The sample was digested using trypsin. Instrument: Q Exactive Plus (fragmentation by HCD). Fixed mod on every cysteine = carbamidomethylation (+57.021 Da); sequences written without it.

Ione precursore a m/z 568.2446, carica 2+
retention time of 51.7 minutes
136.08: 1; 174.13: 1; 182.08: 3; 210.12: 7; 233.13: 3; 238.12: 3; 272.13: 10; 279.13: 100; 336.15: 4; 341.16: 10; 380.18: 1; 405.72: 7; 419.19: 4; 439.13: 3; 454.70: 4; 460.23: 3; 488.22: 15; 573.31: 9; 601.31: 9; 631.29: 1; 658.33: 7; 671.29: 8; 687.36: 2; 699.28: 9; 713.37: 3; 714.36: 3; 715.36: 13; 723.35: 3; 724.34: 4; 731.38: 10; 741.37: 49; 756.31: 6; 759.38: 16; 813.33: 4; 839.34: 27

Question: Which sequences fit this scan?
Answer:
1. RDS[Phospho]FIGTPY [confident]

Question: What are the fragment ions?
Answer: 182.08 = y1, 279.13 = y2, 380.18 = y3, 272.13 = b2, 439.13 = b3, 699.28 = b5, 756.31 = b6, 419.19 = y4-H2O, 341.16 = b3-H3PO4, 488.22 = b4-H3PO4, 601.31 = b5-H3PO4, 658.33 = b6-H3PO4, 759.38 = b7-H3PO4, 839.34 = b7-H2O, 671.29 = a5, 136.08 = immonium Y

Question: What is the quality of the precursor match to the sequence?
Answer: From the calculated m/z, 568.2446, an error of 0.0 ppm follows.